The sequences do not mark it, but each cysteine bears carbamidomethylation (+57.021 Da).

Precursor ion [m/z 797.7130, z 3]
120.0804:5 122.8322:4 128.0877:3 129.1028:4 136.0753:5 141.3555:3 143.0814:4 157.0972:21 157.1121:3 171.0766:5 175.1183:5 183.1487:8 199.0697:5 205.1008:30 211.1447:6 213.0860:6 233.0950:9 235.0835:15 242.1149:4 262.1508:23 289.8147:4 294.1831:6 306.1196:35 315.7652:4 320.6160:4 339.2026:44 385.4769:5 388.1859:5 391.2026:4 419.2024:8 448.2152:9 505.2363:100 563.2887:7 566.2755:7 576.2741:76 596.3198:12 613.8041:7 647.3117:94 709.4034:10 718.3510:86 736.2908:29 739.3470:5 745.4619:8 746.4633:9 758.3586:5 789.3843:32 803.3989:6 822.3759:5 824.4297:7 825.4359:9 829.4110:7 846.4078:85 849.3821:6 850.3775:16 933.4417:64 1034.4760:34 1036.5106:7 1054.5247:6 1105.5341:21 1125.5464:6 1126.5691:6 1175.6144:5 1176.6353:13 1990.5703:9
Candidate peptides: {"TMPLQWALDTEATSGAAAAGGESR": "99%"}
PTMs: none
Formula: C100H159N29O37S
Calculated mass: 2390.1172 Da
Precursor mass error: -0.0 ppm
Order not shown by the fragments: T1-M2, P3-T13, G21-E22
Peaks accounted for:
143.0814	internal AA
175.1183	y(1)
183.1487	internal PL-CO
205.1008	a(2)
211.1447	internal PL
233.0950	b(2)
262.1508	y(2)
339.2026	internal PLQ
448.2152	y(4)
505.2363	y(5)
576.2741	y(6)
596.3198	internal PLQWA
647.3117	y(7)
709.4034	internal PLQWAL
718.3510	y(8)
789.3843	y(9)
846.4078	y(10)
933.4417	y(11)

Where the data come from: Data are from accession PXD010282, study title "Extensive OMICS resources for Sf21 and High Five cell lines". Species listed for the study: Spodoptera frugiperda and Trichoplusia ni. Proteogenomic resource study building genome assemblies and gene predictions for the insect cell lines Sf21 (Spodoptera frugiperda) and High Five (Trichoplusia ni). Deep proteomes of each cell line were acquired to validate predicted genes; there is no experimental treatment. Conditions of this sample: strain: High Five; material: cells; extract: tryptic peptides, high pH reversed-phase prefractionated; method: MaxQuant Andromeda peak list, HCD FTMS. The protein sample was treated with trypsin for digestion. Fragments with a clear isotope pattern were recalculated as singly charged ions.